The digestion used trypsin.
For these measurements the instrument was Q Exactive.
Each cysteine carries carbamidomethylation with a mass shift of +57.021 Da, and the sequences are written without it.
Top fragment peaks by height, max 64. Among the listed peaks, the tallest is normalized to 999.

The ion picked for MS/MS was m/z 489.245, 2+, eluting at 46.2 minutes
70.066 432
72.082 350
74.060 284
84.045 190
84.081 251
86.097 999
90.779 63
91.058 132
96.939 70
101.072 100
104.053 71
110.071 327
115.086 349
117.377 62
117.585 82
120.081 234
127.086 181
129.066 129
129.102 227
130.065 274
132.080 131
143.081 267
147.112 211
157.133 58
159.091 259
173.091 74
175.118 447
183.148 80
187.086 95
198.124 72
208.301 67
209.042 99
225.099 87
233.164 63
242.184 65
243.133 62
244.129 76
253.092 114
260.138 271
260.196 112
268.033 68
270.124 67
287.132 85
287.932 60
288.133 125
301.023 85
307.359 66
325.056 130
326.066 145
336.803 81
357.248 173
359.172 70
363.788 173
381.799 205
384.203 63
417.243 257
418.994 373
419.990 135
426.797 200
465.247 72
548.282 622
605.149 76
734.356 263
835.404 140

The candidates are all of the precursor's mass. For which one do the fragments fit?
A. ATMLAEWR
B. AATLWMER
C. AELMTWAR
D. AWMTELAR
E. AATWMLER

E, sequence AATWMLER.

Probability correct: 99%
Peaks accounted for:
- T immonium, 74.060
- E-H2O immonium, 84.045
- L/I immonium, 86.097
- M immonium, 104.053
- a2, 115.086
- b2, 143.081
- W immonium, 159.091
- y1, 175.118
- b3, 244.129
- y2-NH3, 287.132
- y5-NH3 2+, 359.172
- y3, 417.243
- y4, 548.282
- y5, 734.356
- y6, 835.404